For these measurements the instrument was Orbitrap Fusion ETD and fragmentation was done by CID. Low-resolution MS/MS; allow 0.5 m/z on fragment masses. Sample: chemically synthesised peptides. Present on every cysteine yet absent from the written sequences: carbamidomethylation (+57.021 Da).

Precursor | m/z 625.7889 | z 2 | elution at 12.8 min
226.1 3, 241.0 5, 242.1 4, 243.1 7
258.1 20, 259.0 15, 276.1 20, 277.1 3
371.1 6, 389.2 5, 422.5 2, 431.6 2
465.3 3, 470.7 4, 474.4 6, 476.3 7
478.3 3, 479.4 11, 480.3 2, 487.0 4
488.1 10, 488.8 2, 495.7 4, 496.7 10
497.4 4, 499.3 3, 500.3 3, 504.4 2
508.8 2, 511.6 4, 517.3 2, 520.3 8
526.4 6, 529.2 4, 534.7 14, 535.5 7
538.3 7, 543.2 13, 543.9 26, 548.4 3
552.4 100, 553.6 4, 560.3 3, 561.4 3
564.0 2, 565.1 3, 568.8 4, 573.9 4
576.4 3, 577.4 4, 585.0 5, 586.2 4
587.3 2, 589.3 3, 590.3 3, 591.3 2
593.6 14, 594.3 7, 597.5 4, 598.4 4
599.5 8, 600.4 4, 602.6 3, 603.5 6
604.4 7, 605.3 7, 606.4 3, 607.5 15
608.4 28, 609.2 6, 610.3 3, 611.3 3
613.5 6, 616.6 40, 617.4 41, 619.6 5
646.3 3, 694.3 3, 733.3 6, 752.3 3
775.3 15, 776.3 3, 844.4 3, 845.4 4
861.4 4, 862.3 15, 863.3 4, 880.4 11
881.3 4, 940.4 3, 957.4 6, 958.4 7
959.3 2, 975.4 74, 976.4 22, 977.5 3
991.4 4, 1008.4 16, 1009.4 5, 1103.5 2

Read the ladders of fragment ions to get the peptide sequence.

Neutral mass 1249.563 Da (precursor m/z 625.7889, 2+).

Here is the y series, read from the C-terminus and starting from water plus a proton (19.018):
y2 276.1: +257.1 = a gap that fits A + W, or C(+57.02) + P, or E + K/Q, or R + T (order open)
y3 389.2: +113.1 = L/I
y4 476.3: +87.1 = S
y6 752.3: +276.0 = a gap that fits E + F, or E + M(+15.99), or L/I + Y (order open)
y7 880.4: +128.1 = K/Q
y8 1008.4: +128.0 = K/Q
Subtracting the last y ion from MH+: 242.2 = a gap that fits E + L/I, or K/Q + N (order open)

b series | from N-terminus | start H+ (1.007):
b2 243.1: +242.1 = a gap that fits E + L/I, or K/Q + N (order open)
b3 371.1: +128.0 = K/Q
b4 499.3: +128.2 = K/Q
b5 646.3: +147.0 = maybe F, or M(+15.99)
b6 775.3: +129.0 = E
b7 862.3: +87.0 = S
b8 975.4: +113.1 = L/I
b9 1103.5: +128.1 = K/Q
MH+ minus water minus the last b ion: 129.1 = E

The steps fix [242.1](K/Q)(K/Q)[147.0]ESL(K/Q)E, where a mass stands for residues that they leave open. Any L could be I.

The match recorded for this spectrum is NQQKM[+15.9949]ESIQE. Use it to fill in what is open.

242.1: NQ, 242.102 by calculation
147.0: M[+15.9949], 147.035 by calculation
The peptide's calculated mass is 1249.561 Da.

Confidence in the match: high
Ion assignments: {"276.1": "y2", "389.2": "y3", "476.3": "y4", "752.3": "y6", "880.4": "y7", "1008.4": "y8", "243.1": "b2", "371.1": "b3", "499.3": "b4", "646.3": "b5", "775.3": "b6", "862.3": "b7", "975.4": "b8", "1103.5": "b9", "552.4": "b9^2+", "258.1": "y2-18", "991.4": "y8-17", "226.1": "b2-17", "844.4": "b7-18", "845.4": "b7-17", "957.4": "b8-18", "958.4": "b8-17", "616.6": "precursor-18^2+", "776.3": "b6 M+1", "881.3": "y7 M+1", "959.3": "b8-17 M+1", "976.4": "b8 M+1", "1009.4": "y8 M+1"}